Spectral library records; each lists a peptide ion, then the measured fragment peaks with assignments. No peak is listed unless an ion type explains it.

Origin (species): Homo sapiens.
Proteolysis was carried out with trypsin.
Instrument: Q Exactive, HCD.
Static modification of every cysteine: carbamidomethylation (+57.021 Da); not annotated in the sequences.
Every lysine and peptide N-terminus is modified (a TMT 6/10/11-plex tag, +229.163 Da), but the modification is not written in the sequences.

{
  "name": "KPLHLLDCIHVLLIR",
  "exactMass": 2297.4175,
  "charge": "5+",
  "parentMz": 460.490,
  "ms2": [[133.0432, 12, "C(cam) immonium"], [158.0926, 5, "y1-NH3"], [175.1191, 28, "y1"], [185.1653, 5, "int. VL-CO"], [199.1808, 18, "int. LL-CO"], [209.1401, 7, "int. HV-CO"], [213.1602, 4, "int. VL"], [223.1556, 5, "int. LH-CO"], [227.1755, 11, "int. LL"], [230.1703, 20, "cleaved tag"], [237.1346, 6, "int. HV"], [251.1506, 6, "int. LH"], [271.1765, 13, "y2-NH3"], [276.0649, 10, "int. DC"], [288.2033, 10, "y2"], [294.2181, 24, "b1(2+)"], [312.2130, 15, "b4(3+)"], [342.7437, 12, "b2(2+)"], [349.9073, 7, "b5(3+)"], [350.2185, 5, "int. IHV"], [375.7531, 12, "y6(2+)"], [384.2601, 5, "y3-NH3"], [389.1491, 11, "int. LDC"], [399.2862, 100, "b3(2+)"], [401.2876, 24, "y3"], [425.9445, 19, "b7(3+)"], [463.3024, 5, "int. IHVL"], [467.8157, 89, "b4(2+)"], [479.2896, 5, "b8(3+)"], [514.3715, 61, "y4"], [524.3582, 20, "b5(2+)"], [526.2089, 5, "int. DCIH"], [569.8242, 8, "y9(2+)"], [580.9001, 10, "b6(2+)"], [587.4283, 14, "b1"], [613.4403, 42, "y5"], [626.3668, 4, "y10(2+)"], [638.4137, 28, "b7(2+)"], [718.4280, 9, "b8(2+)"], [750.4994, 40, "y6"], [797.5635, 7, "b3"], [863.5851, 7, "y7"], [1138.6381, 5, "y9"]]
}
How sure: 99%

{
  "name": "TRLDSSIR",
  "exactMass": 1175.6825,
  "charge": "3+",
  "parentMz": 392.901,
  "ms2": [[158.0922, 38, "y1-NH3"], [175.1188, 100, "y1"], [230.1701, 55, "cleaved tag"], [244.1627, 33, "b2(2+)"], [271.1762, 10, "y2-NH3"], [288.2022, 19, "y2"], [331.2173, 21, "b1"], [358.2186, 63, "b4(2+)"], [375.2341, 34, "y3"], [401.7336, 21, "b5(2+)"], [423.7421, 9, "y7(2+)"], [436.2449, 18, "b6-H2O(2+)"], [444.2573, 10, "y4-H2O"], [445.2499, 25, "b6(2+)"], [462.2669, 84, "y4"], [470.2918, 55, "b2-NH3"], [559.2812, 5, "y5-H2O"], [577.2939, 34, "y5"], [583.3774, 11, "b3-NH3"], [690.3776, 23, "y6"], [698.4026, 13, "b4-NH3"], [829.4547, 5, "y7-NH3"]]
}
How sure: 99%

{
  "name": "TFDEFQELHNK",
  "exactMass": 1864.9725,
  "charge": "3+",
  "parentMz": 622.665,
  "ms2": [[120.0810, 46, "F immonium"], [230.1702, 100, "cleaved tag"], [251.1500, 3, "int. LH"], [314.1925, 37, "y3(2+)"], [331.2179, 7, "b1"], [376.2757, 75, "y1"], [473.2935, 7, "y2-NH3"], [490.3186, 70, "y2"], [593.3122, 49, "b3"], [627.3792, 39, "y3"], [694.3597, 5, "a4"], [722.3564, 81, "b4"], [740.4583, 13, "y4"], [841.4302, 13, "a5"], [869.4239, 27, "b5"], [969.4890, 4, "a6"], [970.4994, 4, "a6 isotope"], [997.4786, 20, "b6"], [1126.5260, 32, "b7"]]
}
How sure: 99%